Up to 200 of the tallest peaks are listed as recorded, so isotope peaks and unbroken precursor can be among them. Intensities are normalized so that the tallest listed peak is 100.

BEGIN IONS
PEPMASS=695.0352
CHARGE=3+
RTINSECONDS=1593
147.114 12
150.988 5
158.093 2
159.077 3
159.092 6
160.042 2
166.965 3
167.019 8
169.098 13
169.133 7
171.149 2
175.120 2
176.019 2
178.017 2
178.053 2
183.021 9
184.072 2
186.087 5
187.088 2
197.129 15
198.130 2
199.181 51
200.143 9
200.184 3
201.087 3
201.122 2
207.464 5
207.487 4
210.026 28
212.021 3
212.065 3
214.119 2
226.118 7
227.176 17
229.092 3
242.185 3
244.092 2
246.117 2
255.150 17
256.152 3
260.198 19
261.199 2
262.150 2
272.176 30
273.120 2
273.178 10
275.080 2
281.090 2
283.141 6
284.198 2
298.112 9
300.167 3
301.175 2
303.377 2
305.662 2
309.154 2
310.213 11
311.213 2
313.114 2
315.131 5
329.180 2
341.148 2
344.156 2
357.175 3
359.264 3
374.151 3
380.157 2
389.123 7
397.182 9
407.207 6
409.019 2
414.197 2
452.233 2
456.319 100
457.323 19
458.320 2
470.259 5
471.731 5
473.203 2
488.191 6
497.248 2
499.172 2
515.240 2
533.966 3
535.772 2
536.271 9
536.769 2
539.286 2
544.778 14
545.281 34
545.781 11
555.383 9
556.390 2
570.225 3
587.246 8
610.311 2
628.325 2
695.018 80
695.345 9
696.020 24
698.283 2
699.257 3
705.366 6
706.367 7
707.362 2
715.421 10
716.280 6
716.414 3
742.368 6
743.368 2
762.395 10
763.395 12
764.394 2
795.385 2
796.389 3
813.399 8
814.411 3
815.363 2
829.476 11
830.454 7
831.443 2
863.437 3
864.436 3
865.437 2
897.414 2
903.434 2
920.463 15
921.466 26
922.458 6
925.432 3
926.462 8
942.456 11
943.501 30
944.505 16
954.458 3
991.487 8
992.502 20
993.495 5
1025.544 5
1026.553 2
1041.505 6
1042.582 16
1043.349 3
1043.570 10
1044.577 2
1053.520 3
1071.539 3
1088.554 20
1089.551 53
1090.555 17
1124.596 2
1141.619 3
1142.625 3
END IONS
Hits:
- LIGN(+0.98)ASANAEVVNNC(+57.02)VPVLK (0.95)
Elemental formula: C89H151N25O30S | Precursor mass error: +2.8 ppm | Bonds covered: 16 of 19 | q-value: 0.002
Peak annotations: y1 (147.11), a2 (199.18), a2 M+1 (200.18), b2 (227.18), y2-18 (242.19), int GN(+0.98)A (244.09), y2 (260.20), y2 M+1 (261.20), int SAN (273.12), b3 (284.20), int PVL (310.21), int NAE (315.13), int ASAN (344.16), int IGN(+0.98)A (357.18), y3 (359.26), int NC(+57.02)V (374.15), int NNC(+57.02) (389.12), int NAEV (414.20), y4 (456.32), y4 M+1 (457.32), b5 (470.26), int VNNC(+57.02) (488.19), b6-18 (539.29), y5 (555.38), y5 M+1 (556.39), b7-18 (610.31), b7 (628.33), y6 (715.42), b8 (742.37), b8 M+1 (743.37), b9-18 (795.39), b9-17 (796.39), b9 (813.40), y7 (829.48), y18-17^2 (920.46), b10-17 (925.43), y8-17 (926.46), b10 (942.46), y8 (943.50), y8 M+1 (944.51), y9-17 (1025.54), y9-17 M+1 (1026.55), b11 (1041.51), y9 (1042.58), y10-17 (1124.60), y10 (1141.62), y10 M+1 (1142.63)

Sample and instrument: Peptides were generated by digestion with trypsin. Fragmentation was carried out by HCD, with Q Exactive HF as the instrument.